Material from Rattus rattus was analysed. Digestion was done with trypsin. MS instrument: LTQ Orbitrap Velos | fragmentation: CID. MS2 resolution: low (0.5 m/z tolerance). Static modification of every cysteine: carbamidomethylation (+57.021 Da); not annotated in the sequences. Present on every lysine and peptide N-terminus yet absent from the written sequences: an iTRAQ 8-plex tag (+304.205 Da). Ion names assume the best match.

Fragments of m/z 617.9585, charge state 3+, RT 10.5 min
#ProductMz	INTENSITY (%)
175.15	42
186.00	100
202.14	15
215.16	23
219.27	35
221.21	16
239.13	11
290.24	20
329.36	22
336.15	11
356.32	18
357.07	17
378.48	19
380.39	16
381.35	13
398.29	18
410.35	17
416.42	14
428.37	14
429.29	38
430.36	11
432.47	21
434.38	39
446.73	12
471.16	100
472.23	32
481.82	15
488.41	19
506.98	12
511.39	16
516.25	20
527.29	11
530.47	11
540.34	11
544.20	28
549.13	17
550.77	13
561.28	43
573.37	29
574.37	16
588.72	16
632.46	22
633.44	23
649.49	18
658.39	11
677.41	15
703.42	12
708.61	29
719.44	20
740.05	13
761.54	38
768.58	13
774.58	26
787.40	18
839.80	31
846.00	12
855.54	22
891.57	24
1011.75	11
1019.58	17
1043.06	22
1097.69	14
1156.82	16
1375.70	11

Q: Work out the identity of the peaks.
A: {"175.15": "y1", "432.47": "y3", "434.38": "b1", "481.82": "b5++", "530.47": "b2-H2O", "561.28": "y4", "588.72": "y9++", "632.46": "y5", "649.49": "a3", "677.41": "b3", "761.54": "y6", "839.80": "b11++", "1019.58": "y8"}

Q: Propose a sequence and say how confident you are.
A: ENEREEEAEQER
Estimated confidence: firm, 99%
Also possible: nothing close

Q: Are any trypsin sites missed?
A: 1 in total, after R4.